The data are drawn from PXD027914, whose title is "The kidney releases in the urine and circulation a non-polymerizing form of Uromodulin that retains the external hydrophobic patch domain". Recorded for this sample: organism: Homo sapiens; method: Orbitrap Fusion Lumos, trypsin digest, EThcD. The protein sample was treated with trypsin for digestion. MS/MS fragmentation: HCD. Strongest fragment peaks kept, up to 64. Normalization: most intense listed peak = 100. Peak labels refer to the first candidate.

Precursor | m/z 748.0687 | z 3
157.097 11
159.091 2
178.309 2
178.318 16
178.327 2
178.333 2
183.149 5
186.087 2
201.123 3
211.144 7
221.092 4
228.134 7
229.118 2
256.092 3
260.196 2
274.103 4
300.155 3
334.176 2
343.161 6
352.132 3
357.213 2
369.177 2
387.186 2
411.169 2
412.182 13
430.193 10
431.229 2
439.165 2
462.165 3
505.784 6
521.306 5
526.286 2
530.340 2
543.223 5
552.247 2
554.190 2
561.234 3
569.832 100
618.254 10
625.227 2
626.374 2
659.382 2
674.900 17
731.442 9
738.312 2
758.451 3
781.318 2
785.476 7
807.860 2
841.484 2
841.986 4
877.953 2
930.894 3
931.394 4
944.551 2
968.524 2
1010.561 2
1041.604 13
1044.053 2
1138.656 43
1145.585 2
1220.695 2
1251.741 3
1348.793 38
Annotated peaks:
mz,ion
157.097,b1
183.149,int(IP-CO)
201.123,int(VE-CO)
211.144,int(IP)
221.092,int(GY)
228.134,b2
229.118,int(VE)
256.092,int(ADS-H2O)
274.103,int(ADS)
334.176,int(GYI)
343.161,b3
352.132,int(MGY)
412.182,b4-H2O
430.193,b4
431.229,int(GYIP)
439.165,int(SMGY)
521.306,y9++
530.340,y4
543.223,b5-H2O
561.234,b5
569.832,y10++
618.254,b6
626.374,y11++
659.382,y5
674.900,y12++
731.442,y13++
758.451,y6
781.318,b7
841.484,y15++
841.986,y15++ isotope
944.551,y8
1041.604,y9
1138.656,y10
1251.741,y11
1348.793,y12
Rank 1: (carb)-IADSMGYIPLPPSVVEQVRK
Conf.: probable, 90%
Error: +0.7 ppm
Bond coverage: 15 of 19
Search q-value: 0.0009
Precursor neutral mass: 2241.184 Da